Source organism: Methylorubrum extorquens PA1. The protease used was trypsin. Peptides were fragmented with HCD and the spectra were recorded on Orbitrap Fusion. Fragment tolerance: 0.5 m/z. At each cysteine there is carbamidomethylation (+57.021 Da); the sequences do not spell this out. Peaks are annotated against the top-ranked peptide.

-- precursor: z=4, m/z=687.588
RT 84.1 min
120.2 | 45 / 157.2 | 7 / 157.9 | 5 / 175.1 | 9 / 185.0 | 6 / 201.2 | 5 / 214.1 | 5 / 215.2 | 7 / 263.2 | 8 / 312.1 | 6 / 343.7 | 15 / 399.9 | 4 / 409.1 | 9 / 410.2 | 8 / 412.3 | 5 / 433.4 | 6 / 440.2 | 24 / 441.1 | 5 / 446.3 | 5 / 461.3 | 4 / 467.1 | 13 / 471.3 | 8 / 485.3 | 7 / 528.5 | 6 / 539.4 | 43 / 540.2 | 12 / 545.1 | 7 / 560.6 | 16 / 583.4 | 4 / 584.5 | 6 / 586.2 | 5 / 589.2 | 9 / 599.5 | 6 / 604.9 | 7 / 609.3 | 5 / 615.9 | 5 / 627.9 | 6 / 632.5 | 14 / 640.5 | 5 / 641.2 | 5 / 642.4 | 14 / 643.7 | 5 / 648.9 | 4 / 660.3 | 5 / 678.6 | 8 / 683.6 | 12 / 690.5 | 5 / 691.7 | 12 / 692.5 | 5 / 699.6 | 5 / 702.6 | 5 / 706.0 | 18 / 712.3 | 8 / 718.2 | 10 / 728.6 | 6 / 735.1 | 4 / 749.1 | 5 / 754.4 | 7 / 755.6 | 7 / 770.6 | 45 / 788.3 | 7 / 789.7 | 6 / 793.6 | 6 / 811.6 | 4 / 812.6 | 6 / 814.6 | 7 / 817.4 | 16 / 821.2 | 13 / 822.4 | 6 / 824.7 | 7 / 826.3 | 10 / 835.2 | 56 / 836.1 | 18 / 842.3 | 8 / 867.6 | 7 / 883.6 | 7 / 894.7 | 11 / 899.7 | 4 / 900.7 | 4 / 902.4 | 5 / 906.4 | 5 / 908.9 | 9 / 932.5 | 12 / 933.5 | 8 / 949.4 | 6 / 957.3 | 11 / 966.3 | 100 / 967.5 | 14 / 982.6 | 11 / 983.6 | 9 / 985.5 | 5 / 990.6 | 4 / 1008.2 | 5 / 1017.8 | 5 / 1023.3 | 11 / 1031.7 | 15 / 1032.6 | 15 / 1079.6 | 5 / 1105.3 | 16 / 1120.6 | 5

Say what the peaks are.
175.1 [y(1) +R], 312.1 [y(2) +H], 440.2 [y(3) +Q], 539.4 [y(4) +V], 343.7 [y(5)²⁺ +F], 817.4 [y(6) +M], 932.5 [y(7) +D], 1079.6 [y(8) +F], 754.4 [b(6)], 867.6 [b(7) +L], 982.6 [b(8) +D], 560.6 [b(9)²⁺ +H], 632.5 [b(11)²⁺ +GS], 706.0 [b(12)²⁺ +F], 770.6 [b(13)²⁺ +E], 835.2 [b(14)²⁺ +E], 908.9 [b(15)²⁺ +F], 966.3 [b(16)²⁺ +D], 1031.7 [b(17)²⁺ +M], 1105.3 [b(18)²⁺ +F], 589.2 [b(10)²⁺ or y(14)³⁺], 120.2 [F immonium], 441.1 [y(3) M+1], 540.2 [y(4) M+1], 933.5 [y(7) M+1], 983.6 [b(8) M+1]

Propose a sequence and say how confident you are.
ERIELLLDHGSFEEFDMFVQHR, 99%

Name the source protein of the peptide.
Propionyl-CoA carboxylase beta chain (pccB, A0A2N9AH25), residues 37 to 58 (not unique: other genes encoding it, 1).

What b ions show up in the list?
b6, b7, b8, b9, b11, b12, b13, b14, b15, b16, b17 and b18.